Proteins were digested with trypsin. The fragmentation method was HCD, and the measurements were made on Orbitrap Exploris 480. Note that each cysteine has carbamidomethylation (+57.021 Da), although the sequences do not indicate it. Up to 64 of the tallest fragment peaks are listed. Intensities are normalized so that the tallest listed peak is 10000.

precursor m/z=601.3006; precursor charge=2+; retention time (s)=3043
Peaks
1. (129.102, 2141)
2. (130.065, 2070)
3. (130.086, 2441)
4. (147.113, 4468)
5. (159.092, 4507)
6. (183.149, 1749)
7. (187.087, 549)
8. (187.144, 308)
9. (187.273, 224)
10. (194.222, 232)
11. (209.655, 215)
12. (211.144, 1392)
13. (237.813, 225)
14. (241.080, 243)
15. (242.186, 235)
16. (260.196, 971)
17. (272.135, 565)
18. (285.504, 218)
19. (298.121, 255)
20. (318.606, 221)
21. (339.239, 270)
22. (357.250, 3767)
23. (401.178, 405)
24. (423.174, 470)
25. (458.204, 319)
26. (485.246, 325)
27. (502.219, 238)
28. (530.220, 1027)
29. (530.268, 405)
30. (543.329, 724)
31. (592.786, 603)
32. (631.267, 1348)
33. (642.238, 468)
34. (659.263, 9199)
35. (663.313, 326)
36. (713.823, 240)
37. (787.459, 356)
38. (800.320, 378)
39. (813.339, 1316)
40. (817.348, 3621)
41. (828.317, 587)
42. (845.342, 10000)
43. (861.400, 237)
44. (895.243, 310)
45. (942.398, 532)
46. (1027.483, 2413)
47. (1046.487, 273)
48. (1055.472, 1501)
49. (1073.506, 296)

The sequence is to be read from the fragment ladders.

Precursor neutral mass is 1200.587 Da (m/z 601.3006, charge state 2+).

y ions in order from the C-terminus, measured from water plus a proton (19.018):
y1 147.113: +128.095 = K
y2 260.196: +113.083 = L/I
y3 357.250: +97.054 = P
y4 543.329: +186.079 = W
Step from the last y ion to MH+: 658.26 = a gap, left open

b series, N-terminal end first, starting from the mass of a proton (1.007):
b2 272.135: +271.128 = a gap, perhaps D + R
b3 401.178: +129.043 = E
b4 530.220: +129.042 = E
b5 659.263: +129.043 = E
b6 845.342: +186.079 = W
b7 942.398: +97.056 = P
b8 1055.472: +113.074 = L/I
Step from the final b ion to the whole peptide (MH+ - H2O): 128.11 = K

These steps get as far as {271.128}EEEWPLK, leaving the gaps open. Leu and Ile weigh the same, so both are written L.

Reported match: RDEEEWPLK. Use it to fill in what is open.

- RD: calculated 271.128, observed 271.128
Whole peptide: calculated 1200.578 Da, measured 1200.587.

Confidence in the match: 0.90
Assigned peaks:
129.102,y1-18
130.086,y1-17
147.113,y1
159.092,immonium W
183.149,int. PL-28
211.144,int. PL
242.186,y2-18
260.196,y2
272.135,b2
339.239,y3-18
357.250,y3
401.178,b3
423.174,b6^2
530.220,b4
543.329,y4
592.786,prec-17^2
631.267,a5
642.238,b5-17
659.263,b5
817.348,a6
828.317,b6-17
845.342,b6
942.398,b7
1027.483,a8
1055.472,b8